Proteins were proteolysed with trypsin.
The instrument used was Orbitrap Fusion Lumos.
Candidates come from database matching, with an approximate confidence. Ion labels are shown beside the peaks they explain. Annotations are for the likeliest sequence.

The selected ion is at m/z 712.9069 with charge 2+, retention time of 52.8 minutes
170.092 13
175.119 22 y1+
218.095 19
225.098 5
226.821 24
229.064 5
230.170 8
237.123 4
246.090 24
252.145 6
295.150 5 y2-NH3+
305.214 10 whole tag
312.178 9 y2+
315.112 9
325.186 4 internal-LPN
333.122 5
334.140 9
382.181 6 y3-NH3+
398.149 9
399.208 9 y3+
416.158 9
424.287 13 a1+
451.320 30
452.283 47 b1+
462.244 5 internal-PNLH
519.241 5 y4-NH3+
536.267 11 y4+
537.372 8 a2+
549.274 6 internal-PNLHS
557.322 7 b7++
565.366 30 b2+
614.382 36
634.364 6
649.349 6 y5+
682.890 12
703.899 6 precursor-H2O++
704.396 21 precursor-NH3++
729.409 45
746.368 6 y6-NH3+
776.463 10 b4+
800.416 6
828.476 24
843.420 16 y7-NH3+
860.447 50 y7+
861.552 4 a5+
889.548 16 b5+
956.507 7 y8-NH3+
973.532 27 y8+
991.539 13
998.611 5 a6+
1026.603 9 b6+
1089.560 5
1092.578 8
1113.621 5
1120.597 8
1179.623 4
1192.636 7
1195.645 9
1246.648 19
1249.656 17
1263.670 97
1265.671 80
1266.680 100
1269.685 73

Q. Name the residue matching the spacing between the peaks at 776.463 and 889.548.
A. The spacing of 113.085 matches leucine or isoleucine (L/I), whose residue mass is 113.084.

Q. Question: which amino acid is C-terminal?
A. Arginine (R)

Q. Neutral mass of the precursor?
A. The neutral mass is 1423.799 Da, from (m/z − 1.00728) × 2.

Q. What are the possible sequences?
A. (tmtpro)-FLPNLHSHR
Confidence: 99%

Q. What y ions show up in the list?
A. y1, y2, y3, y4, y5, y7 and y8.

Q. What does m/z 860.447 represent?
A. Ion: y7+. m/z: 860.447. Corresponds to the last 7 residues (PNLHSHR), charge 1+.

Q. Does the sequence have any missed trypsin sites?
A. No site was missed.

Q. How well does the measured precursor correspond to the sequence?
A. We calculate m/z 712.9077, so the error is -1.2 ppm.